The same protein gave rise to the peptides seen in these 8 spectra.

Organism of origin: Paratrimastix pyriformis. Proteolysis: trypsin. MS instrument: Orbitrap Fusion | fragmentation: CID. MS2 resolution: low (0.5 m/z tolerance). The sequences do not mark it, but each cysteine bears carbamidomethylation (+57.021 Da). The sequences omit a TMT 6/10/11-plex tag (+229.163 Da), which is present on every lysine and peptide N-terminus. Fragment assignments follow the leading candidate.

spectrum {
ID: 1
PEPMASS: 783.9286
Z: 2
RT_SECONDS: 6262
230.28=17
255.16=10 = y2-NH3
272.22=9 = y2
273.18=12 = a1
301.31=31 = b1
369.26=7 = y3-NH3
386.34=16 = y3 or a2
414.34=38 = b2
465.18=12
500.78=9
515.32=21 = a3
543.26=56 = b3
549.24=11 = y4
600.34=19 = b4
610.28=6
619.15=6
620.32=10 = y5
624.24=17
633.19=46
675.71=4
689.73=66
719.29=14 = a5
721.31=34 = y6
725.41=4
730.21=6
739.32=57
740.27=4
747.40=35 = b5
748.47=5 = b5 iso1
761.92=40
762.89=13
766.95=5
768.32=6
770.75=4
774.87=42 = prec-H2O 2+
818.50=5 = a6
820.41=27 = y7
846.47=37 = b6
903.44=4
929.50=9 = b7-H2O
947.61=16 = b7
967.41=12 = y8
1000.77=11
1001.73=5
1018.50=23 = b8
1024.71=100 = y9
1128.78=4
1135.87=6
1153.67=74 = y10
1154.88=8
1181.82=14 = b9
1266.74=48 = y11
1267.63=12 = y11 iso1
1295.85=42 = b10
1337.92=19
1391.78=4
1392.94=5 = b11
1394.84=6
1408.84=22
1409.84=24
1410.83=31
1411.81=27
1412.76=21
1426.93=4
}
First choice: AIEGFVTAYNPR [very high, 99%]

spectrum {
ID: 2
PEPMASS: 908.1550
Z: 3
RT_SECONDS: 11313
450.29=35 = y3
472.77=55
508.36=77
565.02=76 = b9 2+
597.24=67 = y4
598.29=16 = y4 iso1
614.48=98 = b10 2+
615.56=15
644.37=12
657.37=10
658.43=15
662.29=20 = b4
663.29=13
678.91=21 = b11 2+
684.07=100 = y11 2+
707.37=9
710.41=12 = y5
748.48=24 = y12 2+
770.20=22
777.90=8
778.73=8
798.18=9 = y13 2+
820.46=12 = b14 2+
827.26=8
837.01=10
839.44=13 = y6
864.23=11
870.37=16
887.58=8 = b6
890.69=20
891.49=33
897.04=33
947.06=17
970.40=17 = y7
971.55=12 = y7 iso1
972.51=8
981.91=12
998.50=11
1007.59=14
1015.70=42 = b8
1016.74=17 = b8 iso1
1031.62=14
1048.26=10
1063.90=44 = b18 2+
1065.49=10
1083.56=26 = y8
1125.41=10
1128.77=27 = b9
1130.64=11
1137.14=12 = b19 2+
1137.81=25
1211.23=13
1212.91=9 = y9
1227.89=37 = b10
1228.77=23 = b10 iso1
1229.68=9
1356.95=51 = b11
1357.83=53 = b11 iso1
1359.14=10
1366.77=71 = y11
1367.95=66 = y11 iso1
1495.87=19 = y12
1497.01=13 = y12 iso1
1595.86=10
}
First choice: LATFPQGALVEPGEIMELFFQR [very high, 99%]

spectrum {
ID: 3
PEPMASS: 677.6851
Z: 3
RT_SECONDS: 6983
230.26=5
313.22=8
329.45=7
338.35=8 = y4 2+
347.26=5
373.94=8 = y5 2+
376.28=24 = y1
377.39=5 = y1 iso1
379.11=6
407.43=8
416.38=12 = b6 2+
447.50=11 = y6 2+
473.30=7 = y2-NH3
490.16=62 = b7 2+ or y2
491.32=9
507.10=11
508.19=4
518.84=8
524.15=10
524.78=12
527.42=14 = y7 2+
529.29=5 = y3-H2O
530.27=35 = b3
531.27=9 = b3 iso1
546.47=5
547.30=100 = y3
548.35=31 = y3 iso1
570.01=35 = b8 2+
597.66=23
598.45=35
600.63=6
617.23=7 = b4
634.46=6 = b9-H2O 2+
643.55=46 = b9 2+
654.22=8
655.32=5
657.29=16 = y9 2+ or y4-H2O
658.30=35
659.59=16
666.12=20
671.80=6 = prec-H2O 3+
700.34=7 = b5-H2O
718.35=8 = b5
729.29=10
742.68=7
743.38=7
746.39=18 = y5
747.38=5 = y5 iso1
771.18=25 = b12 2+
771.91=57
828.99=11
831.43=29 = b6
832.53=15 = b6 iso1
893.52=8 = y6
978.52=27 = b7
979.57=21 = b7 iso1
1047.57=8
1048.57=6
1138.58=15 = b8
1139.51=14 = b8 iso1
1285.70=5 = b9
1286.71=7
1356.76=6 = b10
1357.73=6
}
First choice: NDASTLFCFAQGNK [very high, 99%]

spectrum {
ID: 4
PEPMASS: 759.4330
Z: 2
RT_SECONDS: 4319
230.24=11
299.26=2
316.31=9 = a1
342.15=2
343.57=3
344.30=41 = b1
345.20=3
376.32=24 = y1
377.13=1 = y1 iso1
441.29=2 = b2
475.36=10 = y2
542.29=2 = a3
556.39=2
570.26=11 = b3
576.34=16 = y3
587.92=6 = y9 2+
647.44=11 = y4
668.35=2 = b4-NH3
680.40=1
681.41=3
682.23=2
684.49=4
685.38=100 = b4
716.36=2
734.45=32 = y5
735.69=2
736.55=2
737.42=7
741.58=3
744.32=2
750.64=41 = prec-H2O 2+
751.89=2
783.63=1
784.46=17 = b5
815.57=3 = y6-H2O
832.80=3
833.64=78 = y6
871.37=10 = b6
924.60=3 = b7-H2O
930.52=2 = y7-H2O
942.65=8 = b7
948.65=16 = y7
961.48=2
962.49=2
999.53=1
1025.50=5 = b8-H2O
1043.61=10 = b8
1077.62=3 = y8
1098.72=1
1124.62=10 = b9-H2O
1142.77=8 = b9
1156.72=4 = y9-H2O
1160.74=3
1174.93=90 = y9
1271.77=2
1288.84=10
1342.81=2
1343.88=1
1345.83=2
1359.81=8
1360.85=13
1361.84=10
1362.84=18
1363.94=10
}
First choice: NPEDVSATVK [very high, 99%]

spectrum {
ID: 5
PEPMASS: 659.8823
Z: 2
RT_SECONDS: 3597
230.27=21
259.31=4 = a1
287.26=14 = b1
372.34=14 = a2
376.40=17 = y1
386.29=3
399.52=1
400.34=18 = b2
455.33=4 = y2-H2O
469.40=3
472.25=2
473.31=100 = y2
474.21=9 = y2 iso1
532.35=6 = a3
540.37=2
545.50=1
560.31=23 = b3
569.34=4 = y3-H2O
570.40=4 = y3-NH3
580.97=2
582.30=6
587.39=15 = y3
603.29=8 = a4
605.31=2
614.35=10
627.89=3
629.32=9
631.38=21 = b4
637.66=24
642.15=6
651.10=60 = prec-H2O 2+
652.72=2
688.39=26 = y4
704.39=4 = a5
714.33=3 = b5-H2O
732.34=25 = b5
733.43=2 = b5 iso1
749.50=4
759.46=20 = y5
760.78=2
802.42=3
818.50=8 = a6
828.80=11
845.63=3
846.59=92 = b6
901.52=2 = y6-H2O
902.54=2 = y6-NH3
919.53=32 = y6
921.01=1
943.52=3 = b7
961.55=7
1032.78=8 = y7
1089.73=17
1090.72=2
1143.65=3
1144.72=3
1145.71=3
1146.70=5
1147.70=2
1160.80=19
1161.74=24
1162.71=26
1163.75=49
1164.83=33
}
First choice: GLCATNPK [very high, 99%]

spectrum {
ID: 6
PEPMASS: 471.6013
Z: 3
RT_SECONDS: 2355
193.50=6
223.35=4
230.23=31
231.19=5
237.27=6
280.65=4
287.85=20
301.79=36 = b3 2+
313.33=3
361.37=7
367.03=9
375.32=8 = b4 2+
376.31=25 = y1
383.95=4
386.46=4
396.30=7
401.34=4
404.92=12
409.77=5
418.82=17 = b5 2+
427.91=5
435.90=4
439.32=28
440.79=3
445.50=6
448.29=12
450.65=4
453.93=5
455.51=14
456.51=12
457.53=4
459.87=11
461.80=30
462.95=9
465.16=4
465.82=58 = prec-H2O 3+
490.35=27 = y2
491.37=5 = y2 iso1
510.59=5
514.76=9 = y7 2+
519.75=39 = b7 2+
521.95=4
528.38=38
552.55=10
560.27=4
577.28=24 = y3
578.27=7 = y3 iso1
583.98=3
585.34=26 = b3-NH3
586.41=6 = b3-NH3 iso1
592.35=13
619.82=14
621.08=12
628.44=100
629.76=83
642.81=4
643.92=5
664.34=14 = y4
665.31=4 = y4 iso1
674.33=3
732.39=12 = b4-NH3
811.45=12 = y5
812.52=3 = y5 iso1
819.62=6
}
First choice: RSEFSSNK [very high, 99%]

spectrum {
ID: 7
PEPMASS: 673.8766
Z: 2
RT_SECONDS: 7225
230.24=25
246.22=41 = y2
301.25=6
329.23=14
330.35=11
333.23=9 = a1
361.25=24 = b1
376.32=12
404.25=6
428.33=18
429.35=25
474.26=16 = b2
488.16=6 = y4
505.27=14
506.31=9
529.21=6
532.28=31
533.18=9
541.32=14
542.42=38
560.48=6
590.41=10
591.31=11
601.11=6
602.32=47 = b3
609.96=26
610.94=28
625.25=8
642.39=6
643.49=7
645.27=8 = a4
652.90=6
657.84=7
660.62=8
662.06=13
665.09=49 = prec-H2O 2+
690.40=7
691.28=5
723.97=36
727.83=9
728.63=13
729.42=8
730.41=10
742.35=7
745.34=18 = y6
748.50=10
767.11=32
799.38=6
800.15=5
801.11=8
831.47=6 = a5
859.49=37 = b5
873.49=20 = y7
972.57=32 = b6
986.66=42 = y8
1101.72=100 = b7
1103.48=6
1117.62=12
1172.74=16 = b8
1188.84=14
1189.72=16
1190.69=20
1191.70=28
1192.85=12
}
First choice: MLQAWLEAR [very high, 99%]

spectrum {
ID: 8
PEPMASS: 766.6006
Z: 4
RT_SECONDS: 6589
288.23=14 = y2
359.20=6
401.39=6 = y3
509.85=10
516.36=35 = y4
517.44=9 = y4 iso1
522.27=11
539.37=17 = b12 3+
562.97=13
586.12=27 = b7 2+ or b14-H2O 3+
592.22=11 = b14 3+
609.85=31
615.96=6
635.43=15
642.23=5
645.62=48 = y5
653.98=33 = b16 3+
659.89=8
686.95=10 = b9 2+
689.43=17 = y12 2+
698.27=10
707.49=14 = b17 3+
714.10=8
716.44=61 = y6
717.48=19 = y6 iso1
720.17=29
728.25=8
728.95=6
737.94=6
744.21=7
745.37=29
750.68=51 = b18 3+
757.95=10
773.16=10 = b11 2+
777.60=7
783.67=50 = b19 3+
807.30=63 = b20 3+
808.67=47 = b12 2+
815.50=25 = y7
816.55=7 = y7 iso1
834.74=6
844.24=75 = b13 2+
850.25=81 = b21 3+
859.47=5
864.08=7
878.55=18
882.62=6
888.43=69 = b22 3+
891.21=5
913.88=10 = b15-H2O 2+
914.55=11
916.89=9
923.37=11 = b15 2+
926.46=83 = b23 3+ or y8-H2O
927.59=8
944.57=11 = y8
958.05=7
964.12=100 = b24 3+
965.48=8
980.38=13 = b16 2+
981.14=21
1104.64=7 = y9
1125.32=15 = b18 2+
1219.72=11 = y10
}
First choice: DHLYHDCMATAAASADCEVAEDLLR [very high, 99%]

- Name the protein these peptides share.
  Clathrin heavy chain (PAPYR_10260, A0ABQ8U846).